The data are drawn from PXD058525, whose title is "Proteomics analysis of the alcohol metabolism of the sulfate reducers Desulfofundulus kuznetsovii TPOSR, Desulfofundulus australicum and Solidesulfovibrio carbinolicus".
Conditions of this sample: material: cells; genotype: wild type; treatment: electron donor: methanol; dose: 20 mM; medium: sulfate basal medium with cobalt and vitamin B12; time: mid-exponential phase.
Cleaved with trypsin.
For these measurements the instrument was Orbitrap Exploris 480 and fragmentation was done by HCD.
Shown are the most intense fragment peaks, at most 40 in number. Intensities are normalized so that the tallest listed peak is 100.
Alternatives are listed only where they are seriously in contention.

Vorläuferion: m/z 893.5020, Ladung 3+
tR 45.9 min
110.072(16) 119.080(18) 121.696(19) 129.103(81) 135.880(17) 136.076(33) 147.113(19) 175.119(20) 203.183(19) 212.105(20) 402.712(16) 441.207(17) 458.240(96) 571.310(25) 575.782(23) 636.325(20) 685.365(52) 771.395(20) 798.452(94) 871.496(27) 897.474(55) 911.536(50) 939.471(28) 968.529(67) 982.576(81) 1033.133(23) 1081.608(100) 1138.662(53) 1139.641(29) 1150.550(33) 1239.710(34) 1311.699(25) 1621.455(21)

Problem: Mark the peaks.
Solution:
  175.119 y1+ +R
  458.240 y4+ +PAD
  685.365 y6+ +NL
  798.452 y7+ +L
  911.536 y8+ +I
  982.576 y9+ +A
  1138.662 y11+ +GV
  1239.710 y12+ +T
  897.474 b8+
  968.529 b9+ +A
  1081.608 b10+ +I
  1311.699 b12+ +TE
  441.207 y4-NH3+

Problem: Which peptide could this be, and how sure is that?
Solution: EAIRQDLAAITEQTGVAILNLPADR
Confidence: good

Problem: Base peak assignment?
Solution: At m/z 1081.608: b10+, corresponding to the first 10 residues (EAIRQDLAAI), charge 1+.

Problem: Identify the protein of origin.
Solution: siroheme decarboxylase (C3Y92_00955, A0A4V0YQD1, Solidesulfovibrio carbinolicus), residues 113 to 137.